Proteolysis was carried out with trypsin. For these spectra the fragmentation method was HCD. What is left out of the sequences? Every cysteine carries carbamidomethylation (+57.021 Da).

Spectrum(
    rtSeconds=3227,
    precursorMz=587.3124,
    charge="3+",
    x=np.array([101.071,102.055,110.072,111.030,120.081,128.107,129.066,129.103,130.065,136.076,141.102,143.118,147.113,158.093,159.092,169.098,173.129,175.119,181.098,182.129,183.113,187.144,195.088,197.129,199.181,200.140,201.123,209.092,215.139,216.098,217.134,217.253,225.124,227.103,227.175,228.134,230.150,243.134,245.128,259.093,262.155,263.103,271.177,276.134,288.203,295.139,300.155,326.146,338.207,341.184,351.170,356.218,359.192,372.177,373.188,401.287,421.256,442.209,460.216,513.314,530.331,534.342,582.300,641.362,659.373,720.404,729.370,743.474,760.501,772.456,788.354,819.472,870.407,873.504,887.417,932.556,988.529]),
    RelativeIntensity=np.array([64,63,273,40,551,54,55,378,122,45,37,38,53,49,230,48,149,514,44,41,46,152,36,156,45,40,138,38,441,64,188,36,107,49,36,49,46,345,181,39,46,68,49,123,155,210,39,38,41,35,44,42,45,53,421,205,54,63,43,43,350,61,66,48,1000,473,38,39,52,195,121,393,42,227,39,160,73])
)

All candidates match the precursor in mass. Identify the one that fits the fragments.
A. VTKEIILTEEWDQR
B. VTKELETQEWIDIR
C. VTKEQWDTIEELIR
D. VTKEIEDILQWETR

Select C (VTKEQWDTIEELIR). For the b and y ions, the match counts are 3 for A, 3 for B, 10 for C and 2 for D.

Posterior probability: 0.99
Peak identities: 101.071: immonium Q, 102.055: immonium E, 158.093: y1-NH3, 159.092: immonium W, 173.129: a2, 175.119: y1, 183.113: b2-H2O, 201.123: b2, 271.177: y2-NH3, 288.203: y2, 338.207: int ELI-H2O, 341.184: int TKE-H2O, 356.218: int ELI, 359.192: int TKE, 372.177: int IEE, 401.287: y3, 530.331: y4, 641.362: y5-H2O, 659.373: y5, 772.456: y6, 873.504: y7, 887.417: b7, 988.529: y8